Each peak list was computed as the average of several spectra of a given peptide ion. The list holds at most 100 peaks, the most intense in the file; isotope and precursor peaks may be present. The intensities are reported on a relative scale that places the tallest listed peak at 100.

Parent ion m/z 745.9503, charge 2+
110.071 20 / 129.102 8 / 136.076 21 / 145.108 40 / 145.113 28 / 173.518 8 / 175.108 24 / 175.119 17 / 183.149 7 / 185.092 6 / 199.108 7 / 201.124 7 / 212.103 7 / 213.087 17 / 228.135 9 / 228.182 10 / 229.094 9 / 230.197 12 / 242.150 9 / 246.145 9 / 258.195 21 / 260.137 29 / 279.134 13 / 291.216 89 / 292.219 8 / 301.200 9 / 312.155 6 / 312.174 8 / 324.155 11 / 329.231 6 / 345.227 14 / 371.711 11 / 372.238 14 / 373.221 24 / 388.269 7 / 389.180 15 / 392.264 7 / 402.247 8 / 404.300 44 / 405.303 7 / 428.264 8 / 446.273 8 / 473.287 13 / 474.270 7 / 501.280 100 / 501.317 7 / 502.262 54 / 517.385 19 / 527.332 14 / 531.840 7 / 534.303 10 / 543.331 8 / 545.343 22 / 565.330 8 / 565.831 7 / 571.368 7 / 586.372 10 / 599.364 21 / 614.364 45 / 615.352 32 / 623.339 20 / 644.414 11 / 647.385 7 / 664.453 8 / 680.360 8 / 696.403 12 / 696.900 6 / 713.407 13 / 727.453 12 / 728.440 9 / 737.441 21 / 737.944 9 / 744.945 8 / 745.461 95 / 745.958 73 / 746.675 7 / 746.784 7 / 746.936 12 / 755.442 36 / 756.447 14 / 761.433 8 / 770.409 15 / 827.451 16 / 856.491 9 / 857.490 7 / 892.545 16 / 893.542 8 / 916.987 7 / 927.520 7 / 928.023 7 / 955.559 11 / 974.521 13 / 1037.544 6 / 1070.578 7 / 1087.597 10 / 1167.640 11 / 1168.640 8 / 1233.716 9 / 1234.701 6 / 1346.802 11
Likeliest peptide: (itraq4)-INNINNFLIK(itraq4)
Estimated confidence: almost certain
PTMs: an iTRAQ 4-plex tag on the N-terminus and an iTRAQ 4-plex tag on K10
Matched intensity: 30%
Cleavages seen: 8 of 9
Explained peaks:
ion	m/z
y1	291.216
y2	404.300
y3	517.385
y4	664.453
y6	892.545
y9	1233.716
b1	258.195
b2	372.238
b4	599.364
b5	713.407
b6	827.451
b7	974.521
b8	1087.597
b8-NH3	1070.578
a1	230.197
a4	571.368
prec-NH3^2+	737.441
prec^2+	745.958
tag ion	145.108
y1 isotope	292.219
y2 isotope	405.303
prec-NH3^2+ isotope	737.944
y6 isotope	893.542
y9 isotope	1234.701

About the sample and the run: This one is from Plasmodium falciparum. Fragmented by HCD.